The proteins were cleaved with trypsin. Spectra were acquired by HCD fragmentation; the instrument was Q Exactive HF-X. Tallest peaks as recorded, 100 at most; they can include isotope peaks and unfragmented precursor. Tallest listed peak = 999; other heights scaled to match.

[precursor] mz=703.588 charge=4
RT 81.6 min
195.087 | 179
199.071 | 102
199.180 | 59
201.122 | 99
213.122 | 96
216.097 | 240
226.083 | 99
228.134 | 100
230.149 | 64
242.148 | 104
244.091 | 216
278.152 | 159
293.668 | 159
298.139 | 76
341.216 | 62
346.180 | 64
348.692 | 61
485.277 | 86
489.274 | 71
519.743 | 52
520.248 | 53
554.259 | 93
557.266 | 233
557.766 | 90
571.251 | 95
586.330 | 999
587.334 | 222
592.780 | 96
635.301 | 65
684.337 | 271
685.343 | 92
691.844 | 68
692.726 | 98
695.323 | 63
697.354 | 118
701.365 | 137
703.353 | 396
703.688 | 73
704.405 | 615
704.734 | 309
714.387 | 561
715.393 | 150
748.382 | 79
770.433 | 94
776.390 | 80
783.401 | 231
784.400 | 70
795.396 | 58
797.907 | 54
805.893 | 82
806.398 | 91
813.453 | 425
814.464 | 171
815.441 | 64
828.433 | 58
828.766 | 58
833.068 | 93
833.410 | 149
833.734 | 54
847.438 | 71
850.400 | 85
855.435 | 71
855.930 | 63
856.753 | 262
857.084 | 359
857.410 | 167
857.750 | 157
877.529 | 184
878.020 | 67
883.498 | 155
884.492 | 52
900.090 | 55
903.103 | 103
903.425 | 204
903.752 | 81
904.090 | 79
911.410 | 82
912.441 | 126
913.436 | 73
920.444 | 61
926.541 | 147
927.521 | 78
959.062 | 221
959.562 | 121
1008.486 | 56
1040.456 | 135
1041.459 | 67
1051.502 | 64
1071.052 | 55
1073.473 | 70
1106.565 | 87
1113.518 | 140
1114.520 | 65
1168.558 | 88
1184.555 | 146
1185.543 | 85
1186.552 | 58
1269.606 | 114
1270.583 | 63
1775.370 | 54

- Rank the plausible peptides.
  NEANGRETTEVDLLTKELEDFEMK
Confidence: almost certain, 99%

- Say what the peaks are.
  857.084 → y22^3+ iso1
856.753 → y22^3+
216.097 → a2
244.091 → b2
278.152 → y2
833.410 → y21^3+ iso1
1040.456 → y8
1269.606 → y10
226.083 → b2-18
554.259 → y4
833.068 → y21^3+
806.398 → y13^2+ iso1
1168.558 → y9
805.893 → y13^2+
911.410 → y7
748.382 → y12^2+
855.435 → y14^2+
691.844 → y11^2+
1041.459 → y8 iso1
635.301 → y10^2+
855.930 → y14^2+ iso1

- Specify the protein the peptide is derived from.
  ATP-binding cassette sub-family F member 2 (ABCF2, Q9UG63), residues 43 to 66.

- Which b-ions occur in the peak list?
  b2.

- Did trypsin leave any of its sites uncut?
  2 (after R6 and K16).